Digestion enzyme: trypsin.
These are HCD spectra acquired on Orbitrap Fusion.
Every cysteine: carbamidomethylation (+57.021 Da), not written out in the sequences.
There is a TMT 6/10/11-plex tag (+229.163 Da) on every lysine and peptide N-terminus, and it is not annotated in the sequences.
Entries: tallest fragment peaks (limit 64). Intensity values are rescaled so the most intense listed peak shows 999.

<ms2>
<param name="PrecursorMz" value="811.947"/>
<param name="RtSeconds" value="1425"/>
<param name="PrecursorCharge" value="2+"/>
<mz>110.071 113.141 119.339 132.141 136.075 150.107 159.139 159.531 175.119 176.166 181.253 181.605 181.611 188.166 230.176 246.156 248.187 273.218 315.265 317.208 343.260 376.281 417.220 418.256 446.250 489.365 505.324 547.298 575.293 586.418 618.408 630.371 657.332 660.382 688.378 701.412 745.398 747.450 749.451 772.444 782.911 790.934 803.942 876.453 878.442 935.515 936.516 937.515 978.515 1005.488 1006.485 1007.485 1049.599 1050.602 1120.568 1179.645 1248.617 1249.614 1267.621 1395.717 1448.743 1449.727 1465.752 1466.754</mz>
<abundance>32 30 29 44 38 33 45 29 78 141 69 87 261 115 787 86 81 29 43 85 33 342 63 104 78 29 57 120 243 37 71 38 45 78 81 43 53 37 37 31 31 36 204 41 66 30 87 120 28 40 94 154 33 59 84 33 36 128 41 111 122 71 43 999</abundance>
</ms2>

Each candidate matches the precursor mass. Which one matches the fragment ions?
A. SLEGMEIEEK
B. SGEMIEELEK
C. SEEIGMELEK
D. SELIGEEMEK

SEEIGMELEK, candidate C. Matches among the b and y ions: 4 for A, 6 for B, 11 for C and 4 for D.

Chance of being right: 99%
Assignments: 376.281 y1, 505.324 y2, 618.408 y3, 747.450 y4, 935.515 y6, 317.208 b1, 446.250 b2, 575.293 b3, 688.378 b4, 745.398 b5, 1005.488 b7, 418.256 a2, 547.298 a3, 660.382 a4